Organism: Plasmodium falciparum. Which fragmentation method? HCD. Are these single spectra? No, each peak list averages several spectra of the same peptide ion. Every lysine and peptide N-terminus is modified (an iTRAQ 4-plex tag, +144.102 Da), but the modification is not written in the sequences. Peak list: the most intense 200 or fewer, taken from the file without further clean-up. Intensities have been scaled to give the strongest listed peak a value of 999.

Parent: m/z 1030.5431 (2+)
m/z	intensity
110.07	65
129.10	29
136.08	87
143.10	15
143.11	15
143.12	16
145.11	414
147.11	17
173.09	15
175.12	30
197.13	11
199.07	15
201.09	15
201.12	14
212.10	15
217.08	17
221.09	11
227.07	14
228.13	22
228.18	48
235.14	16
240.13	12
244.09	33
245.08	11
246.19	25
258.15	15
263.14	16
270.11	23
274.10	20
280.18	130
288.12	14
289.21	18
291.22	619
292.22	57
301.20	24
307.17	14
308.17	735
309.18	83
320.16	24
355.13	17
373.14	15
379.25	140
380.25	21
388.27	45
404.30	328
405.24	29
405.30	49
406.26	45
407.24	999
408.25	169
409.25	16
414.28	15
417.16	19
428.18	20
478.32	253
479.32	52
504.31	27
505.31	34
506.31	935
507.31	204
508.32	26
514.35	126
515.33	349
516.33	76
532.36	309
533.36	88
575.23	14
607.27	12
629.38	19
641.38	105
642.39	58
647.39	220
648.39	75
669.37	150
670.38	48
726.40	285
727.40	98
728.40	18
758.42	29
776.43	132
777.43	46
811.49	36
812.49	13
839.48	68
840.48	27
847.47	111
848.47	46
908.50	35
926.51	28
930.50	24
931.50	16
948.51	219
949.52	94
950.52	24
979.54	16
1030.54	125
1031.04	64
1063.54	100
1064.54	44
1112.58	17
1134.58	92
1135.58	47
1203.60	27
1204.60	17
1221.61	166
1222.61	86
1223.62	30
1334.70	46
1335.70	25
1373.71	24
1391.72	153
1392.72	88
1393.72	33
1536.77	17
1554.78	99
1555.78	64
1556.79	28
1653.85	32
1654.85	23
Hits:
  YVVYGLSADTAEDQLK [almost certain, 99%]
Mods: only the fixed ones
Chemical formula: C87[13C]6H146N20[15N]2O30
Theoretical neutral mass: 2059.0717 Da
Ion assignments: 407.24 (b2+); 506.31 (b3+); 308.17 (b1+); 291.22 (y1+); 145.11 (cleaved tag); 515.33 (y3-NH3+); 404.30 (y2+); 532.36 (y3+); 726.40 (b5+); 478.32 (a3+); 647.39 (y4+); 948.51 (y7+); 507.31 (b3+ iso1); 408.25 (b2+ iso1); 1221.61 (y10+); 1391.72 (y12+); 669.37 (b4+); 379.25 (a2+); 776.43 (y5+); 280.18 (a1+); 514.35 (y3-H2O+); 1030.54 (prec++); 847.47 (y6+); 641.38 (a4+); 1063.54 (y8+); 1554.78 (y13+); 727.40 (b5+ iso1); 949.52 (y7+ iso1); 1134.58 (y9+); 1392.72 (y12+ iso1); 533.36 (y3+ iso1); 136.08 (immonium Y); 1222.61 (y10+ iso1); 309.18 (b1+ iso1); 516.33 (y3-NH3+ iso1); 648.39 (y4+ iso1); 839.48 (b6+); 1031.04 (prec++ iso1); 1555.78 (y13+ iso1); 642.39 (a4+ iso1); 292.22 (y1+ iso1); 479.32 (a3+ iso1); 405.30 (y2+ iso1); 670.38 (b4+ iso1); 1135.58 (y9+ iso1); 1334.70 (y11+); 848.47 (y6+ iso1); 777.43 (y5+ iso1); 1064.54 (y8+ iso1); 811.49 (a6+); 908.50 (b7-H2O+); 1393.72 (y12+ iso2); 244.09 (int DQ); 1653.85 (y14+); 1223.62 (y10+ iso2); 758.42 (y5-H2O+); 1556.79 (y13+ iso2); 926.51 (b7+); 840.48 (b6+ iso1); 1203.60 (y10-H2O+); 508.32 (b3+ iso2); 1335.70 (y11+ iso1); 1373.71 (y12-H2O+); 930.50 (y7-H2O+); 950.52 (y7+ iso2); 320.16 (int VYG); 270.11 (int ADT-H2O); 1654.85 (y14+ iso1); 380.25 (a2+ iso1); 274.10 (int SAD); 417.16 (int DTAE); 629.38 (y4-H2O+); 728.40 (b5+ iso2); 1204.60 (y10-H2O+ iso1); 355.13 (int EDQ-H2O); 1112.58 (b9+); 1536.77 (y13-H2O+); 217.08 (int DT); 931.50 (y7-H2O+ iso1); 409.25 (b2+ iso2); 263.14 (int VY); 235.14 (int VY-CO); 979.54 (b8-H2O+); 373.14 (int EDQ); 199.07 (int DT-H2O); 258.15 (int GLS); 201.09 (int AE); 173.09 (int TA); 227.07 (int ED-H2O); 201.12 (int LS); 288.12 (int ADT); 812.49 (a6+ iso1); 240.13 (int GLS-H2O); 221.09 (int YG); 245.08 (int ED)